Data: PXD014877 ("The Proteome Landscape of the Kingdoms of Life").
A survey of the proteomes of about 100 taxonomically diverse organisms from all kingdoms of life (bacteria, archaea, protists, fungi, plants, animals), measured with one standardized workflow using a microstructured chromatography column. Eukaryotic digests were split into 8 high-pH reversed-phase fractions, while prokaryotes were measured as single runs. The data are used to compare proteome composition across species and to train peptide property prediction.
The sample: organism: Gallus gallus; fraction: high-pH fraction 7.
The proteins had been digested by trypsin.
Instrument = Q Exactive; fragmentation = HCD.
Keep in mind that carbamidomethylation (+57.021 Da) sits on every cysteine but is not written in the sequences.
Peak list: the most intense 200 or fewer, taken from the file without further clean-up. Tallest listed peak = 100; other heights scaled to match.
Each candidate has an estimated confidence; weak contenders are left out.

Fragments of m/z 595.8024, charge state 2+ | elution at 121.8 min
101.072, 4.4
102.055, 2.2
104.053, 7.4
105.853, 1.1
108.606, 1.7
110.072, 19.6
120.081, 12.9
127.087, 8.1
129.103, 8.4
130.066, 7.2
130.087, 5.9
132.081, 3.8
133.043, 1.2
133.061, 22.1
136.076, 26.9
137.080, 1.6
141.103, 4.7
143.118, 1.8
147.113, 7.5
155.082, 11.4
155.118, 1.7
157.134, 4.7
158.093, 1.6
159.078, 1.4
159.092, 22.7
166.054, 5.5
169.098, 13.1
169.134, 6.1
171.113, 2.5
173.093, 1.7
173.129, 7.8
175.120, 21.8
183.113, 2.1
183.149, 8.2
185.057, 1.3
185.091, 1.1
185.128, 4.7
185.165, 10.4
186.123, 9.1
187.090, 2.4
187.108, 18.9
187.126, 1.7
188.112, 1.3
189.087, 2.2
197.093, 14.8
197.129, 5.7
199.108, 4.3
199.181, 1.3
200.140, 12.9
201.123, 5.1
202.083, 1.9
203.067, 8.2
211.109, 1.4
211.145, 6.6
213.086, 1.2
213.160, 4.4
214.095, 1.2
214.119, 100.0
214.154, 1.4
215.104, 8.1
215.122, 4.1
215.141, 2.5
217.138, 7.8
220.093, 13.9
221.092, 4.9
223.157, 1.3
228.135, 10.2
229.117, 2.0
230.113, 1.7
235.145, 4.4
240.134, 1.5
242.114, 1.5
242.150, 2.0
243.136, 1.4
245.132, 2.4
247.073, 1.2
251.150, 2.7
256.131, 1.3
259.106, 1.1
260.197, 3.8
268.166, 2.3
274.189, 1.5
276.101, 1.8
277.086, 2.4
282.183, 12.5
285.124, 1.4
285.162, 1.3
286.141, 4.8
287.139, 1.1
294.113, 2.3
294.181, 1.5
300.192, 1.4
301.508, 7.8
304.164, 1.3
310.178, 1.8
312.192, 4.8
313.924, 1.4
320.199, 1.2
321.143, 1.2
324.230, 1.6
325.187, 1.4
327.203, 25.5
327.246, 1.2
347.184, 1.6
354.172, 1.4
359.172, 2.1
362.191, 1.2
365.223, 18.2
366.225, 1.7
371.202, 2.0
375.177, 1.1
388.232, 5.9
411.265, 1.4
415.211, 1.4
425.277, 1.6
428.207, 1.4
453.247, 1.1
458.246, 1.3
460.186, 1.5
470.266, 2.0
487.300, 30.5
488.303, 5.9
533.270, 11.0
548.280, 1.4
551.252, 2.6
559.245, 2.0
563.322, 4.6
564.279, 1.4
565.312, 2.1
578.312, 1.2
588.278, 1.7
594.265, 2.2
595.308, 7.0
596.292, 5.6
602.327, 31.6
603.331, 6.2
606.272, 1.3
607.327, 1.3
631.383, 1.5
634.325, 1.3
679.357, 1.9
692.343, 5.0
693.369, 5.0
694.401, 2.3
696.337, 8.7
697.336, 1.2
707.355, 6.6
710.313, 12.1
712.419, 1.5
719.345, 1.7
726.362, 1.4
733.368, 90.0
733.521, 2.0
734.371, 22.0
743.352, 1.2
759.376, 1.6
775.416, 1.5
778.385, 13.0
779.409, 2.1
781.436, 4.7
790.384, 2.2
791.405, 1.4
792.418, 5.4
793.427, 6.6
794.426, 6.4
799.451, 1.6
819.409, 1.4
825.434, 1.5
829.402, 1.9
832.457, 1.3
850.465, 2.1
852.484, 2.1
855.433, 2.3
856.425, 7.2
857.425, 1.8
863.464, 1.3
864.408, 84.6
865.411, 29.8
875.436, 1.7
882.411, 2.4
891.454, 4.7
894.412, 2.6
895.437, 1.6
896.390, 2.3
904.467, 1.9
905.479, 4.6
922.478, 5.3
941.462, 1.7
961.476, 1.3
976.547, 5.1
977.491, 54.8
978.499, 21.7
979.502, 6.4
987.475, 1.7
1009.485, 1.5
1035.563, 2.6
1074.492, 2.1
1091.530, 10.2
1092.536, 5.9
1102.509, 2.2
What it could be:
1. VNLMMDVNVR, very high, 99%
Chemical formula: C49H87N15O15S2
Theoretical neutral mass: 1189.5947 Da
Explained intensity: 51%
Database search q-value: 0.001
Protein: Hydroxysteroid dehydrogenase-like protein 2 (HSDL2, A0A8V0XTZ1)
Peak labels: 104.05 (imm(M)), 158.09 (y1-NH3), 175.12 (y1), 186.12 (a2), 187.11 (DV-CO internal), 187.13 (a2 iso1), 188.11 (DV-CO internal iso1), 197.09 (b2-NH3), 200.14 (NL-CO internal), 214.12 (b2), 215.10 (DV internal), 215.12 (b2 iso1), 217.14 (LM-CO internal), 228.14 (NL internal), 245.13 (LM internal), 247.07 (MD internal), 274.19 (y2), 310.18 (b3-NH3), 327.20 (b3), 371.20 (y3-NH3), 388.23 (y3), 458.25 (b4), 460.19 (MDVN internal), 487.30 (y4), 488.30 (y4 iso1), 602.33 (y5), 603.33 (y5 iso1), 733.37 (y6), 734.37 (y6 iso1), 864.41 (y7), 865.41 (y7 iso1), 977.49 (y8), 978.50 (y8 iso1), 979.50 (y8 iso2), 1091.53 (y9), 1092.54 (y9 iso1)